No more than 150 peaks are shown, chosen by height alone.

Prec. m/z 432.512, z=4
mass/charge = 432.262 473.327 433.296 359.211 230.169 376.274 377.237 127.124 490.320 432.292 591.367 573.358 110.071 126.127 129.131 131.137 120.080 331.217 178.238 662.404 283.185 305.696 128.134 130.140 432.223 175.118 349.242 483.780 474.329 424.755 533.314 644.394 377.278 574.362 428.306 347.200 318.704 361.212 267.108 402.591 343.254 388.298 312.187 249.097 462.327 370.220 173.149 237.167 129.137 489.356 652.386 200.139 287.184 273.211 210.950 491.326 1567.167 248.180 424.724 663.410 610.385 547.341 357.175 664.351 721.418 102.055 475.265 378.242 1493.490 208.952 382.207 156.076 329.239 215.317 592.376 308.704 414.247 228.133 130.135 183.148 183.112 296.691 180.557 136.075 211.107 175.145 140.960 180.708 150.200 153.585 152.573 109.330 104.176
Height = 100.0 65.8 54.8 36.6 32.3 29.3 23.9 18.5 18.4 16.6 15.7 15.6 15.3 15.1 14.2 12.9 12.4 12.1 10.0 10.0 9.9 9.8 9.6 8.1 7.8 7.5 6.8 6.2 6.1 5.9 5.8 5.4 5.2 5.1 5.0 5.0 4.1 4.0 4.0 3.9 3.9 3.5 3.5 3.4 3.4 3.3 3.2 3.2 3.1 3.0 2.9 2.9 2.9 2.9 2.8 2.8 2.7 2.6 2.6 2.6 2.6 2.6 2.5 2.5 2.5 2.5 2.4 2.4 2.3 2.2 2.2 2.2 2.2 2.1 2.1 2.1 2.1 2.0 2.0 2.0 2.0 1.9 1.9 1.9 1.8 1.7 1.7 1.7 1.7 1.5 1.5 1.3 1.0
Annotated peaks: 102.06 imm. E, 110.07 imm. H, 120.08 imm. F, 126.13 tag reporter, 127.12 tag reporter, 128.13 tag reporter, 129.13 tag reporter, 129.14 tag reporter, 130.14 tag reporter, 130.14 tag reporter, 131.14 tag reporter, 200.14 internal-NL-CO, 228.13 internal-NL, 230.17 cleaved tag, 237.17 y2++, 249.10 internal-EH-H2O, 267.11 internal-EH, 305.70 y3++, 349.24 a1, 357.18 internal-NLE, 361.21 y4-H2O++, 370.22 y4++, 376.27 y1, 377.24 b1, 377.28 y1 isotope, 378.24 b1 isotope, 462.33 a2, 473.33 y2, 474.33 y2 isotope, 475.27 y6-NH3++, 483.78 y6++, 490.32 b2, 491.33 b2 isotope, 533.31 y7++, 573.36 b3-H2O, 574.36 b3-H2O isotope, 591.37 b3, 592.38 y3-H2O, 610.39 y3, 644.39 b4-H2O, 662.40 b4, 663.41 b4 isotope, 721.42 y4-H2O
Rank 1: (+229.16)-FLTAVNLEHPK(+229.16)
Probability: 99%
Next best: n/a
PTMs: a TMT 6/10/11-plex tag on the N-terminus and a TMT 6/10/11-plex tag on K11
Explained intensity: 54%
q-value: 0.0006
Measured neutral mass: 1726.019 Da
Order not shown by the fragments: N6-L7

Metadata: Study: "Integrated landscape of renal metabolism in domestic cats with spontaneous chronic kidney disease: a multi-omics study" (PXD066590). organism=Felis catus. Sample details: material: kidney cortex. Proteolysis was carried out with trypsin. The mass spectrometer used for acquisition was Orbitrap Fusion Lumos.